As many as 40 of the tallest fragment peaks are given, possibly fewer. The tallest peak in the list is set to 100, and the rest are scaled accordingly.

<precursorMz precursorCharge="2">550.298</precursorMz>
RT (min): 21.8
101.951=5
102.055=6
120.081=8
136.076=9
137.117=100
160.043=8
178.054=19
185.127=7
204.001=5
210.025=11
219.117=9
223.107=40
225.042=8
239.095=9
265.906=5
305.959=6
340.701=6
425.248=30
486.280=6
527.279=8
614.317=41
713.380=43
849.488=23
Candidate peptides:
* SYK[Label:13C(6)15N(2)]VSTSGPR[Label:13C(6)15N(4)] (confidence 99%)
Chemical formula: C34[13C]12H76N8[15N]6O16
Calculated mass: 1098.5788 Da
Matched intensity: 50%
Cleavages seen: 5 of 9
Protein: Keratin, type II cytoskeletal 8 (KRT8, P05787)
Fragment matches: 185.127 = y1, 527.279 = y5, 614.317 = y6, 713.380 = y7, 849.488 = y8, 425.248 = y8(2+), 486.280 = b4, 223.107 = a2, 136.076 = imm(Y)

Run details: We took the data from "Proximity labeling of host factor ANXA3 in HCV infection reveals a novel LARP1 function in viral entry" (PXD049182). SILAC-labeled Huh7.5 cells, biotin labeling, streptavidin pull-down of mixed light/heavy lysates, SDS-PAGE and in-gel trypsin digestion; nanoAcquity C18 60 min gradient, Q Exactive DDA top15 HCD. Sample details: organism: Homo sapiens; hepatitis C virus; strain: Huh7.5; material: cell lysate streptavidin pull-down; extract: biotinylated proteins, streptavidin enrichment, in-gel trypsin digest. Proteolysis was carried out with trypsin. Instrument used: Q Exactive. Fragmentation used: HCD.